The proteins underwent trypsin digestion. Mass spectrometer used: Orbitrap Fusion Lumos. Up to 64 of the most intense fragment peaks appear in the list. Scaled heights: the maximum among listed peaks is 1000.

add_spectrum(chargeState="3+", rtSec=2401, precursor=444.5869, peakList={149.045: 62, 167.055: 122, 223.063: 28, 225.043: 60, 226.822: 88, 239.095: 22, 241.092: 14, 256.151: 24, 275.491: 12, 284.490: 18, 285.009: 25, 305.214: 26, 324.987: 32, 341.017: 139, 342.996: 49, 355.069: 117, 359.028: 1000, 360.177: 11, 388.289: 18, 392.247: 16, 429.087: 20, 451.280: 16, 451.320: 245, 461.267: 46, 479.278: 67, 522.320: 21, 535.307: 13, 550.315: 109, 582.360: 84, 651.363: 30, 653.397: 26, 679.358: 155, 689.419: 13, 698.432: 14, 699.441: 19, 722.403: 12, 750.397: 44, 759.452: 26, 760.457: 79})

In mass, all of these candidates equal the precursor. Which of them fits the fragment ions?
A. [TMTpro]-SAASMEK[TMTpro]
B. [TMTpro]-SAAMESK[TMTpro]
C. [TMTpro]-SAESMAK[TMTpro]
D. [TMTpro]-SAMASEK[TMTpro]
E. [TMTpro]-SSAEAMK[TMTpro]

E - [TMTpro]-SSAEAMK[TMTpro]. Matched fragment ions of the b and y series: 2 for A, 2 for B, 4 for C, 2 for D and 8 for E.

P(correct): 0.99
Fragment ions: 305.214 [whole tag], 392.247 [b1], 451.280 [a2], 451.320 [y1], 461.267 [b2-H2O], 479.278 [b2], 522.320 [a3], 550.315 [b3], 582.360 [y2], 651.363 [a4], 653.397 [y3], 679.358 [b4], 722.403 [a5], 750.397 [b5]